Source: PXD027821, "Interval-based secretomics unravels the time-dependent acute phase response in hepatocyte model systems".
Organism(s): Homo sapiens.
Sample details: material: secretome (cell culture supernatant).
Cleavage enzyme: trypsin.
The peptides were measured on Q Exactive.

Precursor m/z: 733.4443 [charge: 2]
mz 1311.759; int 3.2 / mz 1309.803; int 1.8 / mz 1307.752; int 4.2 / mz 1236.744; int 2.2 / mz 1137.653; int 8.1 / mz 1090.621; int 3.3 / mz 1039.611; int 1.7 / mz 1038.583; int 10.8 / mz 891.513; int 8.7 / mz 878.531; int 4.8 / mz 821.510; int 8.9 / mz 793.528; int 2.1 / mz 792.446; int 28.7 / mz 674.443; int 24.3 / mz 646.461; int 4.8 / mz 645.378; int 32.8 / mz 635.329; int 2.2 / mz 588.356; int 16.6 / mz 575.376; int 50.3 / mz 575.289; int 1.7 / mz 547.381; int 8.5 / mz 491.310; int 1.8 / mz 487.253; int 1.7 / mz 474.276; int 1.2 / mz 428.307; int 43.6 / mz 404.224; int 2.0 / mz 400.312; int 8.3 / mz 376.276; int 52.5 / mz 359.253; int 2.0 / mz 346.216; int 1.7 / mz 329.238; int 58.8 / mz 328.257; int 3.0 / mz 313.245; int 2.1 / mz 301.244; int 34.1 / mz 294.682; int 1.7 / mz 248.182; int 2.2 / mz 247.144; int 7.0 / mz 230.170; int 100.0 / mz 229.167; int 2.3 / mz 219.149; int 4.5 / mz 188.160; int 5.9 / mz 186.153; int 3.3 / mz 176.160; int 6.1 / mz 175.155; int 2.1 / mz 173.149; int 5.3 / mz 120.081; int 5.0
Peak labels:
mz,ion
376.276,y1
588.356,y3
645.378,y4
792.446,y5
891.513,y6
1038.583,y7
1137.653,y8
329.238,b1
428.307,b2
575.376,b3
674.443,b4
821.510,b5
878.531,b6
1090.621,b8
359.253,y1-NH3
474.276,y2-NH3
301.244,a1
400.312,a2
547.381,a3
219.149,internal VF-CO
247.144,internal VF
120.081,imm(F)
230.170,whole tag
Candidates, best first:
1. (+229.16)-VVFVFGPDK(+229.16) (very strong)
PTMs: a TMT 6/10/11-plex tag on the N-terminus and a TMT 6/10/11-plex tag on K9; Mass error: -0.4 ppm; Cleavages seen: 7 of 8; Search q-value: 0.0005; Taxon: Homo sapiens; Measured neutral mass: 1464.874 Da